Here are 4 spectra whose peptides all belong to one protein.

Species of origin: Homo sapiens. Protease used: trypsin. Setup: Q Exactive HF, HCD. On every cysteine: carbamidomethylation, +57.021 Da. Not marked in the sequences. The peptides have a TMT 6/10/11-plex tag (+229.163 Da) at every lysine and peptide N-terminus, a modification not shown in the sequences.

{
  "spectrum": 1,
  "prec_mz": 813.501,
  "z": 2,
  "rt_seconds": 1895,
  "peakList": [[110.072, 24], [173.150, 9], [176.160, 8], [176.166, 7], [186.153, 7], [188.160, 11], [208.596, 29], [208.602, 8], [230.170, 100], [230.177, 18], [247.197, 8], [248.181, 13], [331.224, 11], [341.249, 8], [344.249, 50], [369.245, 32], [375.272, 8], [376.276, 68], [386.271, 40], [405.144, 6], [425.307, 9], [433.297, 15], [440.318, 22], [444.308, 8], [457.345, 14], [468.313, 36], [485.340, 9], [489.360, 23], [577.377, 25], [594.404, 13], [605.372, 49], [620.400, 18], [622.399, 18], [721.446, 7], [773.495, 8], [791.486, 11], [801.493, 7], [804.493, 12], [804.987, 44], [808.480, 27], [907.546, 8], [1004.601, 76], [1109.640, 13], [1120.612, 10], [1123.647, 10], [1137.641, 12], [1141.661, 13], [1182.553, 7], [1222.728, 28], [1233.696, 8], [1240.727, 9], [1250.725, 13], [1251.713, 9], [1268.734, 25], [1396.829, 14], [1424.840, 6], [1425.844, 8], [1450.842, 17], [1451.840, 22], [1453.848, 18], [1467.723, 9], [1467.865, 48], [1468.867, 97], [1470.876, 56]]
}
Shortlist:
1. RVHPVSTMIK, probability 0.99
Peak annotations:
ion	m/z
y1	376.276
y2	489.360
y3	620.400
y4	721.446
y5	808.480
y6	907.546
y7	1004.601
y8	1141.661
y9	1240.727
b1	386.271
b2	485.340
b3	622.399
b8	1137.641
b9	1250.725
y8-H2O	1123.647
y9-H2O	1222.728
b2-NH3	468.313
b3-NH3	605.372
b5-NH3	801.493
b8-NH3	1120.612
b9-NH3	1233.696
a2	457.345
a3	594.404
a8	1109.640
precursor-H2O^2+	804.493
precursor-NH3^2+	804.987
imm(H)	110.072
whole tag	230.170

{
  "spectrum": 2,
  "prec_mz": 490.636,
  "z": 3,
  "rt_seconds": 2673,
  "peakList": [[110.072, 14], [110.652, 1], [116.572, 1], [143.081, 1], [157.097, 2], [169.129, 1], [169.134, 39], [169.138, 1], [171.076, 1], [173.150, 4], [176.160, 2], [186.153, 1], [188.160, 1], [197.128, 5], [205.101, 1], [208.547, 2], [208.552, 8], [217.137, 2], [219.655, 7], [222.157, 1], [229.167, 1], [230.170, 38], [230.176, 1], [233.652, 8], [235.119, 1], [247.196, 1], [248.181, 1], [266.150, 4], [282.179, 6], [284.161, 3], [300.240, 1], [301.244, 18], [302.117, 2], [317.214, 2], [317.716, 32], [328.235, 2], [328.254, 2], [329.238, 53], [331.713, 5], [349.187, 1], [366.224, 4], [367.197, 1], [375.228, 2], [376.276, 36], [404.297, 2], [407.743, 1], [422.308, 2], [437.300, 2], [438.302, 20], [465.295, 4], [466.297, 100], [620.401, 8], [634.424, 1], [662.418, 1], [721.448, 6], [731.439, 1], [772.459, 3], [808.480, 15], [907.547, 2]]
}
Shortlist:
1. VHPVSTMIK, probability 0.99
Peak annotations:
ion	m/z
y1	376.276
y3	620.401
y4	721.448
y5	808.480
y6	907.547
b1	329.238
b2	466.297
b2^2+	233.652
b3^2+	282.179
b4	662.418
b4^2+	331.713
b5^2+	375.228
b5-H2O	731.439
b5-H2O^2+	366.224
a1	301.244
a2	438.302
a4	634.424
PV-CO internal	169.134
PV internal	197.128
HP internal	235.119
PVS-H2O internal	266.150
PVS internal	284.161
imm(H)	110.072
whole tag	230.170

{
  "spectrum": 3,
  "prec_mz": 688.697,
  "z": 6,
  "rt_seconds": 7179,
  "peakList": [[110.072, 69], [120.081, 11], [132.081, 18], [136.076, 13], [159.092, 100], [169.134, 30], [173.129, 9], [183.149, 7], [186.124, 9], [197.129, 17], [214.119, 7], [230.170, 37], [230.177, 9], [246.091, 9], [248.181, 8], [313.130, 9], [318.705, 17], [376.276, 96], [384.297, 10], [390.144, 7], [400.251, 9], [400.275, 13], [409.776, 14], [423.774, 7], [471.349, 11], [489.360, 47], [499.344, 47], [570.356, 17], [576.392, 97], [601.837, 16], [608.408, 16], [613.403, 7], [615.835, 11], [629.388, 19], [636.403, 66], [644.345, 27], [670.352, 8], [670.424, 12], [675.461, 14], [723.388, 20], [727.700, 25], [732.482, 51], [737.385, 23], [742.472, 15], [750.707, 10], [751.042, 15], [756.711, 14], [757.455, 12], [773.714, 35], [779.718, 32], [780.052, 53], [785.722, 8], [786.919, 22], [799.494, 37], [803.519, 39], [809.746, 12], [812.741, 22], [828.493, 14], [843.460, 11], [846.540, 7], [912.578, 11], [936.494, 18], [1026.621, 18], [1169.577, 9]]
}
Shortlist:
1. LGVHPLSCHGWVLGEHGDSSVPVWSGMNVAGVSLK, probability 0.99
Peak annotations:
ion	m/z
y1	376.276
y2	489.360
y3	576.392
y4	675.461
y5	732.482
y6	803.519
b2	400.275
b3	499.344
b4	636.403
b4^2+	318.705
b6	846.540
b6^2+	423.774
b9^2+	615.835
b10^2+	644.345
b11^2+	737.385
b12^2+	786.919
b13^2+	843.460
b15^2+	936.494
b16^3+	670.352
b18^3+	727.700
b19^3+	756.711
b20^3+	785.722
a3	471.349
a4	608.408
VP-CO internal	169.134
NV-CO internal	186.124
VP internal	197.129
NV internal	214.119
MN internal	246.091
SGMN internal	390.144
imm(H)	110.072
imm(W)	159.092
whole tag	230.170

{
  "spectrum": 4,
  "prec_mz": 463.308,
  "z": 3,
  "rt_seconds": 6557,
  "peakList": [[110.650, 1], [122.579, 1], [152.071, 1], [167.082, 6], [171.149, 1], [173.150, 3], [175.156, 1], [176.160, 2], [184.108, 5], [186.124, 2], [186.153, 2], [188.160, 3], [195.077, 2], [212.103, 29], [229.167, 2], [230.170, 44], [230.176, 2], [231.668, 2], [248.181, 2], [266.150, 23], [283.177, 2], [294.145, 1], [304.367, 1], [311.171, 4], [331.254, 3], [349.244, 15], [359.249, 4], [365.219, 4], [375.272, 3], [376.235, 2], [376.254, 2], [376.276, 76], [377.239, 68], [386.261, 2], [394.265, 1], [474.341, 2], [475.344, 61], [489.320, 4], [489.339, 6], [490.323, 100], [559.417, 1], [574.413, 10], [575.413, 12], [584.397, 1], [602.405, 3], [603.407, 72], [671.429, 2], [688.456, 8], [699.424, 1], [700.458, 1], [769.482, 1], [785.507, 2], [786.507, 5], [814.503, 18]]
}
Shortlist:
1. FIIPNVVK, probability 0.99
Peak annotations:
ion	m/z
y1	376.276
y2	475.344
y3	574.413
y4	688.456
y5	785.507
b1	377.239
b2	490.323
b3	603.407
b4	700.458
b5	814.503
y1-NH3	359.249
y4-NH3	671.429
a1	349.244
a3	575.413
a5	786.507
PN-CO internal	184.108
PN internal	212.103
PNV internal	311.171
whole tag	230.170

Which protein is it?
L-lactate dehydrogenase A chain (LDHA, P00338).

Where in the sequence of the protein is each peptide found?
FIIPNVVK (119-126), LGVHPLSCHGWVLGEHGDSSVPVWSGMNVAGVSLK (178-212), RVHPVSTMIK (269-278), VHPVSTMIK (270-278).

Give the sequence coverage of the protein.
Out of 332 residues, 53; that is 16%.